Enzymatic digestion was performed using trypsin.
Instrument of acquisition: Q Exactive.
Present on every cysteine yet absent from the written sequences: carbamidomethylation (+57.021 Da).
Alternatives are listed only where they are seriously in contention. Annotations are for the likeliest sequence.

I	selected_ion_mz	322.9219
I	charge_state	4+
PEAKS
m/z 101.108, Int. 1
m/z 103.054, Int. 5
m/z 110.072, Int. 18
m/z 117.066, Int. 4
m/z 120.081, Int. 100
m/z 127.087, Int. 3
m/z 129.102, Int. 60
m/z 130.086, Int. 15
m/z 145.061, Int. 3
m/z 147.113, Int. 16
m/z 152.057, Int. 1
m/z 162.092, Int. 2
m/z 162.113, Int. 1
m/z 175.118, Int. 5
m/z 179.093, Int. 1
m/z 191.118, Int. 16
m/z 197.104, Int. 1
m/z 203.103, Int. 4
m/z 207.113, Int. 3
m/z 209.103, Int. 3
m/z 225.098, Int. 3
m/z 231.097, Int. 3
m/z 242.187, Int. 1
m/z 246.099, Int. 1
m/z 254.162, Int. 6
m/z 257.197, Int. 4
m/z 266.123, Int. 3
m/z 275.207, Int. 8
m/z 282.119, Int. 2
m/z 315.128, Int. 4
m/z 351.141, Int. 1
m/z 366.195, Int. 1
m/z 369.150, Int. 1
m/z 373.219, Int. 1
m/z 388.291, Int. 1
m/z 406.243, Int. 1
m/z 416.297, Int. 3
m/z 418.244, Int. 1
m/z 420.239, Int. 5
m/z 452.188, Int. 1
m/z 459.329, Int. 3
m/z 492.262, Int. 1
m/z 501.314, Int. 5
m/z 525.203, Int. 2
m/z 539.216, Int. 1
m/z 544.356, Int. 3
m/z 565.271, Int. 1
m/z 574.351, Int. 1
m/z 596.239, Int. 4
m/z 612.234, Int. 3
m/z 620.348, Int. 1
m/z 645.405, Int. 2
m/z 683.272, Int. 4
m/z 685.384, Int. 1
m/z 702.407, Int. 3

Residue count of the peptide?
12 residues.

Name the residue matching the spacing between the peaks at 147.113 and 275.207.
Taking the difference yields 128.094, in agreement with lysine (K), residue mass 128.095.

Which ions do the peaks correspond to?
- 101.108: K immonium
- 110.072: H immonium
- 117.066: internal SG-CO
- 120.081: F immonium
- 129.102: y1-H2O
- 130.086: y1-NH3
- 145.061: internal SG
- 147.113: y1
- 191.118: a2
- 197.104: internal SH-CO
- 225.098: internal SH
- 242.187: internal IK
- 257.197: y2-H2O
- 266.123: internal HQ
- 275.207: y2
- 282.119: internal GSH
- 315.128: internal QDA
- 369.150: internal SGSH
- 388.291: y3
- 420.239: y7^2
- 452.188: internal HQDA
- 459.329: y4
- 492.262: y9^2
- 574.351: y5
- 685.384: y6-NH3
- 702.407: y6

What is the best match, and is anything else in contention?
AFSGSHQDAIKK
Confidence: 99%
Not ruled out: n/a

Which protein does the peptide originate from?
2-isopropylmalate synthase (leu-4, Q7SFM2), residues 339 to 350.

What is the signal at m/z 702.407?
Peak m/z 702.407 -> y6: the last 6 residues (QDAIKK), charge 1+.

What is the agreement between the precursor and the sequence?
The calculated m/z comes out at 322.9216, for an error of +1.0 ppm.

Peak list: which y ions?
y1, y2, y3, y4, y5, y6, y7 and y9.